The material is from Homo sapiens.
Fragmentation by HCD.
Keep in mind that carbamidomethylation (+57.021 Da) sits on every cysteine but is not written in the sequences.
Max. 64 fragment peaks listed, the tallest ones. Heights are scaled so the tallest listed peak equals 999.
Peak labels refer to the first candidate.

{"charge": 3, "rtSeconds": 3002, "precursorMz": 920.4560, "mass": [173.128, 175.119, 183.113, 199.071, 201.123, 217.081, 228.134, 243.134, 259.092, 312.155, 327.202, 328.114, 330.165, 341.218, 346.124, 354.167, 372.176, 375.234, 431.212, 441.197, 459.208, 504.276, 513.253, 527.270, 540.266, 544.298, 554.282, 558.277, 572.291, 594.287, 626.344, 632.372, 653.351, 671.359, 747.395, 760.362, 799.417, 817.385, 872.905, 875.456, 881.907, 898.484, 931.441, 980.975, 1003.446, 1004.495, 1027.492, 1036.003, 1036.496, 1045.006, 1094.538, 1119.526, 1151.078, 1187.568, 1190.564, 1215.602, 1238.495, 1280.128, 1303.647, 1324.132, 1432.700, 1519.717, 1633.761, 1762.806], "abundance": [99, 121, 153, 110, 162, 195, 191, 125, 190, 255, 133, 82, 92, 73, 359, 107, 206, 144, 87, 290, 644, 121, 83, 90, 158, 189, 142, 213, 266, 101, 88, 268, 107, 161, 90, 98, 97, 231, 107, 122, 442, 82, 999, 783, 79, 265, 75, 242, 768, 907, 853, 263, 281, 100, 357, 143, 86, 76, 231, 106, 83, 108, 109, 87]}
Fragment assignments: 175.119 = y1 +R; 375.234 = y3 +TV; 504.276 = y4 +E; 632.372 = y5 +K; 747.395 = y6 +D; 875.456 = y7 +Q; 1004.495 = y8 +E; 1119.526 = y9 +D; 1190.564 = y10 +A; 1303.647 = y11 +L; 1432.700 = y12 +E; 1519.717 = y13 +S; 760.362 = y13^2; 1633.761 = y14 +N; 817.385 = y14^2; 1762.806 = y15 +E; 881.907 = y15^2; 931.441 = y16^2 +V; 980.975 = y17^2 +V; 1045.006 = y18^2 +Q; 1094.538 = y19^2 +V; 1151.078 = y20^2 +L; 1215.602 = y21^2 +E; 1280.128 = y22^2 +E; 201.123 = b2 +LS; 330.165 = b3 +E; 459.208 = b4 +E; 572.291 = b5 +L; 671.359 = b6 +V; 799.417 = b7 +Q; 898.484 = b8 +V; 872.905 = y15-H2O^2; 1036.003 = y18-H2O^2; 1036.496 = y18-NH3^2; 183.113 = b2-H2O; 312.155 = b3-H2O; 441.197 = b4-H2O; 554.282 = b5-H2O; 653.351 = b6-H2O; 173.128 = a2; 431.212 = a4; 544.298 = a5; 199.071 = int. SE-H2O; 217.081 = int. SE; 228.134 = int. VQ; 243.134 = int. EL; 259.092 = int. EE; 327.202 = int. VQV; 328.114 = int. SEE-H2O; 341.218 = int. LVQ; 346.124 = int. SEE; 354.167 = int. EEL-H2O; 372.176 = int. EEL
Proposed sequence: LSEELVQVVENSELADEQDKETVR
How sure: very strong
PTMs: none
Elemental formula: C115H191N31O47
Theoretical neutral mass: 2758.3509 Da
Cleavages seen: 21 of 23
Protein: Proton-activated chloride channel (PACC1, Q9H813)
Position in protein: 13-36
Species: Homo sapiens
Residues the ladder does not order: L1-S2, T22-V23